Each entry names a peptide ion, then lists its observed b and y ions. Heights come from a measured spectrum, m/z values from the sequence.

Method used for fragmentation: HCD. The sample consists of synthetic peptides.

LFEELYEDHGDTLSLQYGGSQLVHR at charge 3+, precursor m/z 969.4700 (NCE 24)
BEGIN PEAKS
[175.119]=235 [y1]
[261.160]=280 [b2]
[312.178]=378 [y2]
[326.698]=15 [y5^2+]
[370.214]=21 [y6^2+]
[390.202]=140 [b3]
[398.725]=48 [y7^2+]
[411.246]=179 [y3]
[427.236]=156 [y8^2+]
[508.767]=330 [y9^2+]
[519.245]=234 [b4]
[524.330]=97 [y4]
[572.797]=163 [y10^2+]
[629.339]=127 [y11^2+]
[632.329]=166 [b5]
[652.389]=69 [y5]
[672.855]=152 [y12^2+]
[725.312]=90 [b12^2+]
[729.397]=19 [y13^2+]
[739.421]=105 [y6]
[779.920]=39 [y14^2+]
[781.854]=34 [b13^2+]
[795.392]=77 [b6]
[796.442]=229 [y7]
[825.370]=153 [b14^2+]
[837.434]=23 [y15^2+]
[853.464]=999 [y8]
[865.945]=67 [y16^2+]
[881.912]=32 [b15^2+]
[924.435]=45 [b7]
[934.474]=162 [y17^2+]
[945.941]=196 [b16^2+]
[991.988]=110 [y18^2+]
[1016.527]=879 [y9]
[1027.473]=83 [b17^2+]
[1039.462]=28 [b8]
[1055.984]=19 [b18^2+]
[1056.509]=188 [y19^2+]
[1128.011]=13 [b20^2+]
[1138.041]=292 [y20^2+]
[1144.586]=330 [y10]
[1176.521]=45 [b9]
[1192.040]=12 [b21^2+]
[1194.583]=136 [y21^2+]
[1248.582]=32 [b22^2+]
[1257.670]=63 [y11]
[1259.104]=87 [y22^2+]
[1323.625]=142 [y23^2+]
[1344.702]=70 [y12]
[1348.569]=74 [b11]
[1366.646]=33 [b24^2+]
[1397.159]=20 [y24^2+]
[1449.617]=61 [b12]
[1558.834]=11 [y14]
[1562.701]=90 [b13]
[1649.733]=64 [b14]
[1762.817]=70 [b15]
[1890.876]=61 [b16]
END PEAKS

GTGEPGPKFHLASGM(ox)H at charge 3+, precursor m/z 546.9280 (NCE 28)
BEGIN PEAKS
[156.077]=200 [y1]
[159.076]=150 [b2]
[216.098]=30 [b3]
[303.112]=14 [y2]
[316.147]=13 [y6^2+]
[345.140]=129 [b4]
[360.134]=25 [y3]
[384.677]=15 [y7^2+]
[442.193]=9 [b5]
[447.166]=92 [y4]
[458.211]=6 [y8^2+]
[504.749]=61 [b10^2+]
[518.203]=150 [y5]
[522.258]=12 [y9^2+]
[561.291]=41 [b11^2+]
[570.785]=105 [y10^2+]
[596.809]=14 [b12^2+]
[599.295]=94 [y11^2+]
[631.287]=80 [y6]
[640.325]=9 [b13^2+]
[647.822]=999 [y12^2+]
[668.836]=12 [b14^2+]
[712.343]=12 [y13^2+]
[740.854]=128 [y14^2+]
[742.354]=14 [b15^2+]
[768.346]=31 [y7]
[871.431]=9 [b9]
[915.414]=22 [y8]
[1008.490]=16 [b10]
[1043.509]=3 [y9]
[1121.574]=5 [b11]
[1140.562]=18 [y10]
[1197.583]=3 [y11]
END PEAKS

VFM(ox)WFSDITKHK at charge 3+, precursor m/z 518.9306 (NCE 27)
BEGIN PEAKS
[147.113]=57 [y1]
[247.144]=187 [b2]
[257.161]=12 [y4^2+]
[284.172]=92 [y2]
[313.703]=61 [y5^2+]
[394.180]=111 [b3]
[412.267]=14 [y3]
[414.732]=36 [y7^2+]
[488.267]=128 [y8^2+]
[580.259]=12 [b4]
[581.306]=369 [y9^2+]
[626.398]=46 [y5]
[654.824]=999 [y10^2+]
[728.358]=614 [y11^2+]
[741.425]=57 [y6]
[828.457]=152 [y7]
[929.386]=11 [b7]
[975.526]=123 [y8]
[1161.605]=68 [y9]
END PEAKS

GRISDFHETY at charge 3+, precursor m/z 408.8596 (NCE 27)
BEGIN PEAKS
[182.081]=512 [y1]
[207.627]=24 [b4^2+]
[214.130]=97 [b2]
[283.129]=19 [y2]
[327.214]=83 [b3]
[407.204]=717 [b7^2+]
[414.246]=53 [b4]
[471.725]=999 [b8^2+]
[522.249]=747 [b9^2+]
[529.273]=559 [b5]
[676.341]=494 [b6]
[813.400]=104 [b7]
END PEAKS